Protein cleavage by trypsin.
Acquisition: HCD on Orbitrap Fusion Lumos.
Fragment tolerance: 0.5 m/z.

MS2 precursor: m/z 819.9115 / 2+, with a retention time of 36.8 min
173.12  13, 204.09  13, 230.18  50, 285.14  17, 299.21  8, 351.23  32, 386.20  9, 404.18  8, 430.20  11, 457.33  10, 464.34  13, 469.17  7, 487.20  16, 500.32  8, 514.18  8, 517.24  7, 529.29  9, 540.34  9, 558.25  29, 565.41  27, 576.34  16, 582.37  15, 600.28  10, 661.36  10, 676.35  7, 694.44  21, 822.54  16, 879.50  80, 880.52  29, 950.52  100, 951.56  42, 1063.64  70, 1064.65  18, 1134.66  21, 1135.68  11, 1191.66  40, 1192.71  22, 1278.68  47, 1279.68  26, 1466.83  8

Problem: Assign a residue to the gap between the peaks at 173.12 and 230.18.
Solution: The gap equals 57.06 and corresponds to glycine (G), which has a residue mass of 57.02.

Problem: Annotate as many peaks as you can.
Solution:
204.09,y2 +GK
351.23,y3 +F
464.34,y4 +L
565.41,y5 +T
694.44,y6 +E
822.54,y8 +GA
879.50,y9 +G
950.52,y10 +A
1063.64,y11 +I
1134.66,y12 +A
1191.66,y13 +G
1278.68,y14 +S
1466.83,y16 +GM
173.12,b2 +TA
230.18,b3 +G
576.34,b7
676.35,y6-H2O
430.20,b5-H2O
487.20,b6-H2O
558.25,b7-H2O
661.36,a8
880.52,y9 isotope
951.56,y10 isotope
1064.65,y11 isotope
1135.68,y12 isotope
1192.71,y13 isotope
1279.68,y14 isotope

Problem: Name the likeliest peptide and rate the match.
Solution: TAGMSGAIAGGAETLFGK - 0.99